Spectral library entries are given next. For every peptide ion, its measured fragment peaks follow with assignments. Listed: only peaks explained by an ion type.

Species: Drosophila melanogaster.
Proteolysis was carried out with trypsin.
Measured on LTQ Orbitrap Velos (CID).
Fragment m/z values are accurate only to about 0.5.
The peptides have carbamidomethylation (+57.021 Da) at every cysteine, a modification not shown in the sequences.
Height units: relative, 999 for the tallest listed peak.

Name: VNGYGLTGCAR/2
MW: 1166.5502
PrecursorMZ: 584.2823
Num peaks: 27
214.15 80 b_2+
246.19 44 y_2+
253.23 164 b_3-H2O+
271.28 67 b_3+
406.30 183 y_3+ or a_4+
416.35 70 b_4-H2O+
434.26 64 b_4+
446.22 75 y_4-NH3+
449.32 83 y_8++
463.26 643 y_4+
464.23 93 y_4+ isotope
473.29 52 b_5-H2O+
474.22 83 b_5-NH3+
534.80 88 y_10++
547.25 68 y_5-NH3+
677.35 241 y_6+
678.38 63 y_6+ isotope
687.44 119 b_7-H2O+
716.37 107 y_7-H2O+
734.34 999 y_7+
735.34 282 y_7+ isotope
744.36 50 b_8-H2O+
745.43 64 b_8-NH3+
897.43 315 y_8+
898.40 88 y_8+ isotope
954.45 391 y_9+
955.44 179 y_9+ isotope
Confidence in the match: high, 99%